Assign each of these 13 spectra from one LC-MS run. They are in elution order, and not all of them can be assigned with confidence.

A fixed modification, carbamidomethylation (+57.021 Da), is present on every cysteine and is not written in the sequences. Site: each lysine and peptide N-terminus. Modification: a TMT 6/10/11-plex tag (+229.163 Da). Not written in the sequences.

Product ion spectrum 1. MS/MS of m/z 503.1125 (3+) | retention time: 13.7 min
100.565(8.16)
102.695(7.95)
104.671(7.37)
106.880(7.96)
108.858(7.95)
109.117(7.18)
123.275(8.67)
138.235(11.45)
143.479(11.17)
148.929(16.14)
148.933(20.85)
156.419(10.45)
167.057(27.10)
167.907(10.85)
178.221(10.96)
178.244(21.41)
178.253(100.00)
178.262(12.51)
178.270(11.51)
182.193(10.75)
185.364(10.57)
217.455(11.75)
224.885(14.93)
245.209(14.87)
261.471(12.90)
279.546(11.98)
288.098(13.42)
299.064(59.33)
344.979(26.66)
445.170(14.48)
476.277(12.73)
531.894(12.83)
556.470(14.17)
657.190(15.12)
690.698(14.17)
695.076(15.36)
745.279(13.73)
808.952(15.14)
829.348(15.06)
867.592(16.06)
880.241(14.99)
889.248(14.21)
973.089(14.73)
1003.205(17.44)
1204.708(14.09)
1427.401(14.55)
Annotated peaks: nothing assigned
Sequence: no confident match
Observed mass: 1506.316 Da

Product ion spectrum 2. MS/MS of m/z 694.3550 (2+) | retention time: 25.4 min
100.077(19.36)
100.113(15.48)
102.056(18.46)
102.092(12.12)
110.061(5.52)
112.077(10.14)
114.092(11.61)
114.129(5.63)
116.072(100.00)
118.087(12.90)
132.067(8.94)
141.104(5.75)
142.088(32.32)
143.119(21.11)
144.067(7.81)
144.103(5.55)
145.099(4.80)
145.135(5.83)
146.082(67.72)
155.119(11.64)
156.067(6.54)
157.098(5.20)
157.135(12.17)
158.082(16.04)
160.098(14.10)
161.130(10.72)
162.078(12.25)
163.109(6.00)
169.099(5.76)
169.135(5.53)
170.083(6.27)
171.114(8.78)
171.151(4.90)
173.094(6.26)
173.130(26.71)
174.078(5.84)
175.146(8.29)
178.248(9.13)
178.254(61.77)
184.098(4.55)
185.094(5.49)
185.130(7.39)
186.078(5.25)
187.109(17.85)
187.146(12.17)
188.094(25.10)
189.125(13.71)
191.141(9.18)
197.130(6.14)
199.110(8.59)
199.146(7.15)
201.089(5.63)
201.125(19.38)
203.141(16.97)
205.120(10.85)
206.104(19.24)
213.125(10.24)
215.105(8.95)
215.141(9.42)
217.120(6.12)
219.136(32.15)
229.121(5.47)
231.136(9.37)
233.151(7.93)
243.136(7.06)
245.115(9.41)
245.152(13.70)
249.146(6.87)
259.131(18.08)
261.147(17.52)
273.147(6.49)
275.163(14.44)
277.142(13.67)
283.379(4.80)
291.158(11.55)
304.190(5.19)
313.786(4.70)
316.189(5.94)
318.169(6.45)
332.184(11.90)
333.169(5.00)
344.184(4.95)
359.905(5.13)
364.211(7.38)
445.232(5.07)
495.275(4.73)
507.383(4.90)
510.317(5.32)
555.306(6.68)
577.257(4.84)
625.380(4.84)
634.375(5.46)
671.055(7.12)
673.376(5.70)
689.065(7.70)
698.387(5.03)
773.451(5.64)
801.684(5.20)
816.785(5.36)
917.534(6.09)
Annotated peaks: nothing assigned
Sequence: no reliable match
Observed mass: 1386.695 Da

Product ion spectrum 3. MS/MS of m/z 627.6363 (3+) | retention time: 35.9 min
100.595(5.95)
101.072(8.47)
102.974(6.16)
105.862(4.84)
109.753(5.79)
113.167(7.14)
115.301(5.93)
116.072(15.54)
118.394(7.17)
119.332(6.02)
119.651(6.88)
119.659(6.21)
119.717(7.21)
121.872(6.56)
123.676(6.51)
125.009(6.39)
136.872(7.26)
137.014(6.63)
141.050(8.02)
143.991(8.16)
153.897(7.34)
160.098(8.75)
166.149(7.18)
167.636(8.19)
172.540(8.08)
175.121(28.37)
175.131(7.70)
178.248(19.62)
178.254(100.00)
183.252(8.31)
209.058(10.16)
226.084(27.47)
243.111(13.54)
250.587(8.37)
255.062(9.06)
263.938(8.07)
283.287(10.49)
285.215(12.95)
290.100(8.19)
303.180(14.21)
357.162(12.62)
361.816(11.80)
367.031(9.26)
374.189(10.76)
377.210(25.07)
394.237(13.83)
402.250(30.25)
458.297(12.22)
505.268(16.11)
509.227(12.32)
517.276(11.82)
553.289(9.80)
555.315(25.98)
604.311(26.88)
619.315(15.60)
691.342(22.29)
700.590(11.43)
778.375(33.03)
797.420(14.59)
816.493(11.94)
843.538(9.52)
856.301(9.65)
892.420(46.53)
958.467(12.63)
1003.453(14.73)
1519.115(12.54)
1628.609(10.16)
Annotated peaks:
- 101.072: immonium Q
- 175.121: y1
- 290.100: internal-SSD
- 303.180: y2
- 377.210: b1
- 402.250: y3
- 505.268: b2
- 517.276: y4
- 555.315: b3-CH4SO
- 604.311: y5
- 619.315: b3
- 691.342: y6
- 778.375: y7
- 797.420: b5-CH4SO
- 892.420: y8
- 1003.453: y9-NH3
Sequence: M(+15.99)QNQNQNSSSDVQR
Reliability: 0.99
Error: +12.0 ppm; Observed mass: 1879.887 Da

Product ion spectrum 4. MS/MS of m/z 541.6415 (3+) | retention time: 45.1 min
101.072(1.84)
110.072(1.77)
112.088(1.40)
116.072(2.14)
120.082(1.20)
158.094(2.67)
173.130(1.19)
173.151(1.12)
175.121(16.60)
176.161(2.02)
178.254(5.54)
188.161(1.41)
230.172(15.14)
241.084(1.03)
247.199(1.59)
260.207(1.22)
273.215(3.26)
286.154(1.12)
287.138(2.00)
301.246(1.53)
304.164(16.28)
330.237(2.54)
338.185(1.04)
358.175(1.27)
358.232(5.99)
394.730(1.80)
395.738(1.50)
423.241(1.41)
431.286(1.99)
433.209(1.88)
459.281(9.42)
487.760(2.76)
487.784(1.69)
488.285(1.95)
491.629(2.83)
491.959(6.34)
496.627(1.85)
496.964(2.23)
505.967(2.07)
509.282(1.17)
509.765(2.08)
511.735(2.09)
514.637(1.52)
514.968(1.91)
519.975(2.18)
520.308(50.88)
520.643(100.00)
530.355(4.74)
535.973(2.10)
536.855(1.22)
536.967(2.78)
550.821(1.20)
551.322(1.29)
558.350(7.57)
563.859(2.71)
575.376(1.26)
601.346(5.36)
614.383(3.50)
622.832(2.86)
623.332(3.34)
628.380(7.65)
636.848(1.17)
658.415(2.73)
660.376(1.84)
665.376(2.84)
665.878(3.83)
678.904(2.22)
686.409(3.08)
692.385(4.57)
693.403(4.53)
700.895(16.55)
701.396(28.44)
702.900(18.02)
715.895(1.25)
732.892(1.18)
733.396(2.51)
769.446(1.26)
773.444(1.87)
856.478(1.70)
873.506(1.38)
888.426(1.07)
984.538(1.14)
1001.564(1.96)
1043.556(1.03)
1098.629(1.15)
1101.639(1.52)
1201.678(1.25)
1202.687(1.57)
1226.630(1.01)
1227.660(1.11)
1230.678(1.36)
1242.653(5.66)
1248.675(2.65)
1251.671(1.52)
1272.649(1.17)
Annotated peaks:
- 101.072: immonium Q
- 112.088: immonium R-NH3
- 158.094: y1-NH3
- 175.121: y1
- 230.172: tag ion
- 286.154: y2-H2O
- 287.138: y2-NH3
- 304.164: y2
- 330.237: a1
- 358.232: b1
- 395.738: y4^2
- 431.286: a2
- 433.209: y3
- 459.281: b2
- 520.308: precursor-CH4SO^3
- 530.355: a3
- 558.350: b3
- 658.415: a4
- 660.376: b7^2
- 686.409: b4
- 715.895: b8-H2O^2
- 769.446: b5-CH4SO
- 773.444: y4-NH3
- 873.506: y5-CH4SO
- 1001.564: y6-CH4SO
- 1201.678: y8-CH4SO
- 1202.687: y8-CH4SO+i
Sequence: QTVQM(+15.99)KEER
Reliability: 0.98
Error: +10.1 ppm; Observed mass: 1621.903 Da

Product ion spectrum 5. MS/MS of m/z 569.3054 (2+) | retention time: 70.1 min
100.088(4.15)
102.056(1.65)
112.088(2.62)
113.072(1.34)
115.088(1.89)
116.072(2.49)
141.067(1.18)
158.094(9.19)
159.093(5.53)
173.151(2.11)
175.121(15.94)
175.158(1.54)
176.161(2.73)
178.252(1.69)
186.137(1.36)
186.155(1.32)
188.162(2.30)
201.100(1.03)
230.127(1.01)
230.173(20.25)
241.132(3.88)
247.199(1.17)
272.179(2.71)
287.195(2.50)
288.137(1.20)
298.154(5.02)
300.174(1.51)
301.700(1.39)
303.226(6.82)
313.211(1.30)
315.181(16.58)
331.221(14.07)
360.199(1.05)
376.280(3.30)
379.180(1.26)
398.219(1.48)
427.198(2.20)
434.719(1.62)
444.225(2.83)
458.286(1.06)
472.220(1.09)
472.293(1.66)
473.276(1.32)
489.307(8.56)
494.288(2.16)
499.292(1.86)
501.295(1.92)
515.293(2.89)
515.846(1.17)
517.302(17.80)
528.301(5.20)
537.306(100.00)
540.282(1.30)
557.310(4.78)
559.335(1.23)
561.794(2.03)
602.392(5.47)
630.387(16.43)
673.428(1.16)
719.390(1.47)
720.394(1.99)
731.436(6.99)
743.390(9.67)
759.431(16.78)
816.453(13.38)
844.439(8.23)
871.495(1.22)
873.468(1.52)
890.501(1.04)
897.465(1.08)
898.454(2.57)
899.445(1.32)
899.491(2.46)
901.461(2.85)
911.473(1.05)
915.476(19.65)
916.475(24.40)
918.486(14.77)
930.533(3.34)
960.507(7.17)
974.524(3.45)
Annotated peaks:
- 102.056: immonium E
- 112.088: immonium R-NH3
- 158.094: y1-NH3
- 159.093: immonium W
- 175.121: y1
- 230.173: tag ion
- 303.226: a1
- 315.181: y3-CH4SO
- 331.221: b1
- 379.180: y3
- 444.225: y4-CH4SO
- 489.307: a2
- 499.292: b2-H2O
- 517.302: b2
- 537.306: precursor-CH4SO^2
- 557.310: y5-CH4SO
- 602.392: a3
- 630.387: b3
- 731.436: a4
- 743.390: y6-CH4SO
- 759.431: b4
- 816.453: b5
- 899.491: b6-CH4SO
Sequence: TWLEGM(+15.99)R
Reliability: 0.75
Observed mass: 1136.596 Da

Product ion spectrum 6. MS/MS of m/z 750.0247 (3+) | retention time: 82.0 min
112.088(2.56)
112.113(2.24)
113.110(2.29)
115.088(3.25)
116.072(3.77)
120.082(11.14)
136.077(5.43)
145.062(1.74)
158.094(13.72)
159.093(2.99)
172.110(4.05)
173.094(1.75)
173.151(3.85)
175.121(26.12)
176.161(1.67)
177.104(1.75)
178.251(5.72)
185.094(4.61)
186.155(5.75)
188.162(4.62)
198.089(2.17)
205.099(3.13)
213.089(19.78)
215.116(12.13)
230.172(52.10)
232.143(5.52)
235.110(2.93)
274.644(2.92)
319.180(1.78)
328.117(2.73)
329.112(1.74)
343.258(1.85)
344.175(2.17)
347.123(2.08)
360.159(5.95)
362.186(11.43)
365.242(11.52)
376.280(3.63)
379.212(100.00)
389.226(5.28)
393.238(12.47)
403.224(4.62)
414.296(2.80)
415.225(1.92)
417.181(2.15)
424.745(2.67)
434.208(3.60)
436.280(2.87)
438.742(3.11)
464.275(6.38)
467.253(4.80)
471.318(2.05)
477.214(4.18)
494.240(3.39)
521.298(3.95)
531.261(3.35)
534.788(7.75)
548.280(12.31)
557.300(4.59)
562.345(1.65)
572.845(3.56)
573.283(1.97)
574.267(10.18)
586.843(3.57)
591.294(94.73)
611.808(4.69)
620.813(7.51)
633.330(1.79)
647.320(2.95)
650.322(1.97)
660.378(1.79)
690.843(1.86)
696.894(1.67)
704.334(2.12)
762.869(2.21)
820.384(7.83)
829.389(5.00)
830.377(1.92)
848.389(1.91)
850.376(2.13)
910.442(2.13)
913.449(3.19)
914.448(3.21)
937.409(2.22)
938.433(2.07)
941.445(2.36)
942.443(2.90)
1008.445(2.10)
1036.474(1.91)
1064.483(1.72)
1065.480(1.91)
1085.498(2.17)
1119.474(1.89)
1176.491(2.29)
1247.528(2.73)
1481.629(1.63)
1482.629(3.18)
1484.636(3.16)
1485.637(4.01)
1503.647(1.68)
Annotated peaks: nothing assigned
Sequence: no reliable match
Observed mass: 2247.052 Da

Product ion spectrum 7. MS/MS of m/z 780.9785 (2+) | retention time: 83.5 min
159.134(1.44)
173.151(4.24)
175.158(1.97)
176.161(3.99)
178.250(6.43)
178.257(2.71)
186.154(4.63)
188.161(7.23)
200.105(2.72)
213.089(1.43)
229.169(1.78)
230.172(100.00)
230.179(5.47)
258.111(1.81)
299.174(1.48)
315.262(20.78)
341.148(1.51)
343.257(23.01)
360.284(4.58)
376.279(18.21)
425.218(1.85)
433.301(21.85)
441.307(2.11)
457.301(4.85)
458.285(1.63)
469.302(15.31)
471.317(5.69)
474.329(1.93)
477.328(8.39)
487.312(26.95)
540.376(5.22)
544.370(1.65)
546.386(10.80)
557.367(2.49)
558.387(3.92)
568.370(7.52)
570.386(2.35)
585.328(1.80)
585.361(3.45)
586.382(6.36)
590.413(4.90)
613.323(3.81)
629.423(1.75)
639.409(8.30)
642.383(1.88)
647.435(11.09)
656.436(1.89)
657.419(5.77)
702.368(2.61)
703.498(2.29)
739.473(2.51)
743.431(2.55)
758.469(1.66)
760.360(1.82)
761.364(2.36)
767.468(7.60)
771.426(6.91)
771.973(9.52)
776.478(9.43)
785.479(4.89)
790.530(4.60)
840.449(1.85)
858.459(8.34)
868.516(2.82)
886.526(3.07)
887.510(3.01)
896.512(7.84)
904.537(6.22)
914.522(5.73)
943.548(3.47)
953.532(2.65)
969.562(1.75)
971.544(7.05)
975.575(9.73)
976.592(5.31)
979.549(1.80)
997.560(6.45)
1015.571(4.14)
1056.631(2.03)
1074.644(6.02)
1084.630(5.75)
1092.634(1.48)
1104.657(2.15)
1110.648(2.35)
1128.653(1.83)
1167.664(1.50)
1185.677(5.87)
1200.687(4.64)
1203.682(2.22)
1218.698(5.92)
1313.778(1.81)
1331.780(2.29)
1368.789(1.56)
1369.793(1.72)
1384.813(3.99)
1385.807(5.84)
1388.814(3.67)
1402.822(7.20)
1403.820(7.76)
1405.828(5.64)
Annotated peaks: nothing assigned
Sequence: no reliable match
Observed mass: 1559.942 Da

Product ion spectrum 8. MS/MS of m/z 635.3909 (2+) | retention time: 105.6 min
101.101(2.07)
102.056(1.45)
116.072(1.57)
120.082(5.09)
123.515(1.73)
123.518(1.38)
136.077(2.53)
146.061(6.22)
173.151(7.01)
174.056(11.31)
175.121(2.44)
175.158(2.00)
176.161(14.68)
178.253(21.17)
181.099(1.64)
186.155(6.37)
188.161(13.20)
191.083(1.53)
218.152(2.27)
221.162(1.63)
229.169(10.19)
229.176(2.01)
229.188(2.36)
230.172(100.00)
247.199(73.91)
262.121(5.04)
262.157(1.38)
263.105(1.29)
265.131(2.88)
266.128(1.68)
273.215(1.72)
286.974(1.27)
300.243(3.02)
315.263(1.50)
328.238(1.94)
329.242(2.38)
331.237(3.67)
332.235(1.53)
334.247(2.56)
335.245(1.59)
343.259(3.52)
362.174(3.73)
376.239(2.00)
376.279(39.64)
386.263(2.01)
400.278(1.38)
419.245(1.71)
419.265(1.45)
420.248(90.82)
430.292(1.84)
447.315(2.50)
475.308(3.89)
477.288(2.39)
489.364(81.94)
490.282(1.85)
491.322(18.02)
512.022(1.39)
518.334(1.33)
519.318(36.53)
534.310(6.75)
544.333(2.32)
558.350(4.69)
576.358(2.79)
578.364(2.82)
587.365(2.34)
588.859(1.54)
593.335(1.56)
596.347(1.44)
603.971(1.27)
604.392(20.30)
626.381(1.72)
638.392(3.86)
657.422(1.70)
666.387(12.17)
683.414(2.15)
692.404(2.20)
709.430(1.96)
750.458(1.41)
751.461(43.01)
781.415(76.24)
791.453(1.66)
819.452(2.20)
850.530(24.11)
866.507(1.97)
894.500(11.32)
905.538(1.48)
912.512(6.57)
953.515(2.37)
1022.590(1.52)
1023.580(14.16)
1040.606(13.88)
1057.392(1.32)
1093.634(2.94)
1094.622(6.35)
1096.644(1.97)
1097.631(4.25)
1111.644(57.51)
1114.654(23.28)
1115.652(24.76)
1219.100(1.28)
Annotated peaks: nothing assigned
Sequence: unassigned
Observed mass: 1268.767 Da

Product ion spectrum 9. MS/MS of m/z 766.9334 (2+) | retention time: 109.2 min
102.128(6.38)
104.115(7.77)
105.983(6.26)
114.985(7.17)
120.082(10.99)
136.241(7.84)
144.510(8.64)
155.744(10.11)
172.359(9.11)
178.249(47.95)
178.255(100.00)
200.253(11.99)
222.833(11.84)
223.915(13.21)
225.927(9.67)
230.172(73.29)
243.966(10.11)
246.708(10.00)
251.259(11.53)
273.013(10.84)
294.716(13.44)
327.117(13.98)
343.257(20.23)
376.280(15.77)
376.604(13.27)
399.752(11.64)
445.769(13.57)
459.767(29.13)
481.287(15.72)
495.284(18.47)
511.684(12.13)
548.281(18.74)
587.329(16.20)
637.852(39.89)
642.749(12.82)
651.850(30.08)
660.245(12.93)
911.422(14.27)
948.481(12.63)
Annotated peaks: nothing assigned
Sequence: not identified
Observed mass: 1531.852 Da

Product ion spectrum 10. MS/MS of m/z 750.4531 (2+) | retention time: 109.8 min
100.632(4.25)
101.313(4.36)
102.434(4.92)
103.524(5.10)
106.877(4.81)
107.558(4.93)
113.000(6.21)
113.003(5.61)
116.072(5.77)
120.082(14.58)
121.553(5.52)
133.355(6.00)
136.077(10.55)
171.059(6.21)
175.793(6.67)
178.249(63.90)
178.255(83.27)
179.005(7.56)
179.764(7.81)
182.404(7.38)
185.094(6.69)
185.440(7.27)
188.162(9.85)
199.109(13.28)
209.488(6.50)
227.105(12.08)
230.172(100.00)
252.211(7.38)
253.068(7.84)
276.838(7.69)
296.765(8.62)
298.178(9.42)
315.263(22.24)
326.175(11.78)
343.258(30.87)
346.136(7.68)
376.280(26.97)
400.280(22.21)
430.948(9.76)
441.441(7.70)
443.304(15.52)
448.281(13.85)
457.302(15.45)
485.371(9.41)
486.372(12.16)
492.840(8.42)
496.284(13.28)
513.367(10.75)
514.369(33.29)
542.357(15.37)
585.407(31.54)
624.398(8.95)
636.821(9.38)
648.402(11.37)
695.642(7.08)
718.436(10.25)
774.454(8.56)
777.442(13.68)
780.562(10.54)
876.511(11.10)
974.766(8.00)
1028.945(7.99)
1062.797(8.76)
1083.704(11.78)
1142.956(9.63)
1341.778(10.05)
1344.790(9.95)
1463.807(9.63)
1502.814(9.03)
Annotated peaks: nothing assigned
Sequence: no reliable match
Observed mass: 1498.892 Da

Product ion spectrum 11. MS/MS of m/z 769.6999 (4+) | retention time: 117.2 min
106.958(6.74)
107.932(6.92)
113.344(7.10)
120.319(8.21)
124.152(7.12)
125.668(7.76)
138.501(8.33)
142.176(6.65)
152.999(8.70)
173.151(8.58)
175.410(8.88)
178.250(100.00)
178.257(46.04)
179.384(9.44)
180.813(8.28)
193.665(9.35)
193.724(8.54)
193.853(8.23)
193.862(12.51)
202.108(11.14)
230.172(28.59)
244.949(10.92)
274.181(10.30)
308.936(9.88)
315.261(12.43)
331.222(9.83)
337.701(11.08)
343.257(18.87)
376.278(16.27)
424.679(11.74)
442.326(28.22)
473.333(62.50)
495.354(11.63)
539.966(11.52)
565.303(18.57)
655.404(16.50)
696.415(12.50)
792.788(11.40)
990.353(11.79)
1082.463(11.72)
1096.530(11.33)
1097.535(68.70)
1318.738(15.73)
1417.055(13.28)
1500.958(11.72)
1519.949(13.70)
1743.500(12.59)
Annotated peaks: nothing assigned
Sequence: not identified
Observed mass: 3074.770 Da

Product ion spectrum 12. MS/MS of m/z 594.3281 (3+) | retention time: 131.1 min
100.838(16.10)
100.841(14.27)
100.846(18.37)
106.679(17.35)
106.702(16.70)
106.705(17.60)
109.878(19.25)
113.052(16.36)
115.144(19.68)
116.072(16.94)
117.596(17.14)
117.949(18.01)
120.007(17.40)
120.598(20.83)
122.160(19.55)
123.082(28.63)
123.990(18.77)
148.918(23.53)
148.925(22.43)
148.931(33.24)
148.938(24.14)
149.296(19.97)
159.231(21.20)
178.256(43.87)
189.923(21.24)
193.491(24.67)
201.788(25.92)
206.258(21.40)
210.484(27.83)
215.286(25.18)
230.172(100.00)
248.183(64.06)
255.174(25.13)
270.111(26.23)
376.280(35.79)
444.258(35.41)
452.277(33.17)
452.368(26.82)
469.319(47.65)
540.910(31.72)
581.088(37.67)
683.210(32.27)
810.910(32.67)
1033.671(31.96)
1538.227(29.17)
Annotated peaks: nothing assigned
Sequence: no reliable match
Observed mass: 1779.962 Da

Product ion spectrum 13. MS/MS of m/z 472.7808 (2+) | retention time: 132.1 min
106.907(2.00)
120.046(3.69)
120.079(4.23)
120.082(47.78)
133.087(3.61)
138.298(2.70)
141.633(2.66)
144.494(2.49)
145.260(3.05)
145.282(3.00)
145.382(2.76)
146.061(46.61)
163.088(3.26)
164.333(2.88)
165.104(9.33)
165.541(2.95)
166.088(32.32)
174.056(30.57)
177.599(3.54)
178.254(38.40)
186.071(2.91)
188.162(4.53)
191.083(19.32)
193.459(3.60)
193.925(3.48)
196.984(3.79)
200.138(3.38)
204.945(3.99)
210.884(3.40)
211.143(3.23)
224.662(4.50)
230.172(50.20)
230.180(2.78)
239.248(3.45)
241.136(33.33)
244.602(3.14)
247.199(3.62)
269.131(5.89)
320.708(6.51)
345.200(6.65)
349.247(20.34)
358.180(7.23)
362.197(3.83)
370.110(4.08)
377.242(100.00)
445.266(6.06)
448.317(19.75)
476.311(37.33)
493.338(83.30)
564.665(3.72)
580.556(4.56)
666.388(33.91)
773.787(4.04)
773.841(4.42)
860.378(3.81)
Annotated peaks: nothing assigned
Sequence: unassigned
Observed mass: 943.547 Da

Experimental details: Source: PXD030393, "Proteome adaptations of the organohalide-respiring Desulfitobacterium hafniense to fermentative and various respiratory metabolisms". Origin (species): Desulfitobacterium hafniense DCB-2. Experimental condition: strain: DCB-2; material: cells; extract: OFF-Gel peptide fraction; fraction: 07. The protein sample was treated with trypsin for digestion. How were the spectra acquired? On Orbitrap Fusion Lumos, using HCD.